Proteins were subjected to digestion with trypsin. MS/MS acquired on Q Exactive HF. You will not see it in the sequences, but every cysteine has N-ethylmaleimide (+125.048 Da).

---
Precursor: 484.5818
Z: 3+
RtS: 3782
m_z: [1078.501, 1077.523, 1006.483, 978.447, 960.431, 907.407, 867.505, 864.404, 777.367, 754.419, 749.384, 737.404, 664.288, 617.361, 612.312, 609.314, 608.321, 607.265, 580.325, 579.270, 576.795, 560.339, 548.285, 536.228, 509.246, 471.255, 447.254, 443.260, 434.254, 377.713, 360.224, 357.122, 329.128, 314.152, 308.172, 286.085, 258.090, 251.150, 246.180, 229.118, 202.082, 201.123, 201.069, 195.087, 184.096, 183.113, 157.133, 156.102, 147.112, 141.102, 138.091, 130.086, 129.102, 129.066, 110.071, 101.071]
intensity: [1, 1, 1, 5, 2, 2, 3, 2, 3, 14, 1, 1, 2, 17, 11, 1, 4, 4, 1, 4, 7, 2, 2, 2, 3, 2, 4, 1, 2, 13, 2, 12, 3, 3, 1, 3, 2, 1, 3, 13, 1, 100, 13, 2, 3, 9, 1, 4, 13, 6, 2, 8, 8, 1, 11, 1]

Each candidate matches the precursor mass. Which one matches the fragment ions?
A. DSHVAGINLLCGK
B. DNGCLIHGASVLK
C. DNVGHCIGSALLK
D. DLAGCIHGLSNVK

Answer: D (DLAGCIHGLSNVK). Matched b and y ions per candidate: 1 for A, 1 for B, 1 for C and 14 for D.

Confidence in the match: 0.99
Marked peaks: 147.112 -> y1, 246.180 -> y2, 360.224 -> y3, 447.254 -> y4, 560.339 -> y5, 617.361 -> y6, 754.419 -> y7, 377.713 -> y7^2+, 867.505 -> y8, 434.254 -> y8^2+, 548.285 -> y9^2+, 576.795 -> y10^2+, 612.312 -> y11^2+, 229.118 -> b2, 129.102 -> y1-18, 130.086 -> y1-17, 201.123 -> a2, 101.071 -> int. AG-28, 129.066 -> int. AG, 195.087 -> int. HG, 202.082 -> int. SN, 251.150 -> int. IH, 258.090 -> int. GC-28, 286.085 -> int. GC, 308.172 -> int. IHG, 357.122 -> int. AGC, 536.228 -> int. GCIH, 110.071 -> immonium H